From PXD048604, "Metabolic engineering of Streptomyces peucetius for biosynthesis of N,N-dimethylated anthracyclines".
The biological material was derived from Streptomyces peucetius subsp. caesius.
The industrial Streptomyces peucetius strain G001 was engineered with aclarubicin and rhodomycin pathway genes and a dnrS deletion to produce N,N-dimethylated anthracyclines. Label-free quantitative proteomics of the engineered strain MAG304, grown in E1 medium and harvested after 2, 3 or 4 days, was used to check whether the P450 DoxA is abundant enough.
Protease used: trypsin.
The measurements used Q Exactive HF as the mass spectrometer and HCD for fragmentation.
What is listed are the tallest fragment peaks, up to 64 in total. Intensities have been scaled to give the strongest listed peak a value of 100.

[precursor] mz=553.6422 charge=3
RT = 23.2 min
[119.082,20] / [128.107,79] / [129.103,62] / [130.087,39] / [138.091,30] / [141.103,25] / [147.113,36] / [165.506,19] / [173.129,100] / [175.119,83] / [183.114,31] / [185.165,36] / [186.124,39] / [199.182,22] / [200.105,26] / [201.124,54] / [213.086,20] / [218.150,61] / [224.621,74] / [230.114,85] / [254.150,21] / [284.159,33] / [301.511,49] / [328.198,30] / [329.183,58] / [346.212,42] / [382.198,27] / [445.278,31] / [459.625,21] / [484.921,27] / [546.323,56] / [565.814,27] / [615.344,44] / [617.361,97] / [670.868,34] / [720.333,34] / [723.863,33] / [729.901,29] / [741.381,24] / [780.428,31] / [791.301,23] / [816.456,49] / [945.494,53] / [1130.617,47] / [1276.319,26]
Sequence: VTTQVK[+57.0215]EAQATVQAK (confidence 90%)
Mods: carbamidomethylation on K6
Chemical formula: C70H123N21O25
Monoisotopic mass: 1657.8999 Da
Matched intensity: 61%
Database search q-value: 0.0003
Precursor neutral mass: 1657.905 Da
Assigned peaks: 129.103 (y1-H2O); 130.087 (y1-NH3); 147.113 (y1); 173.129 (a2); 183.114 (b2-H2O); 200.105 (internal AQ); 201.124 (b2); 218.150 (y2); 230.114 (internal TQ); 284.159 (b3-H2O); 328.198 (y3-H2O); 329.183 (y3-NH3); 346.212 (y3); 445.278 (y4); 546.323 (y5); 565.814 (y10²⁺); 615.344 (y11²⁺); 617.361 (y6); 670.868 (y12-NH3²⁺); 729.901 (y13²⁺); 780.428 (y14²⁺); 816.456 (y8); 945.494 (y9); 1130.617 (y10)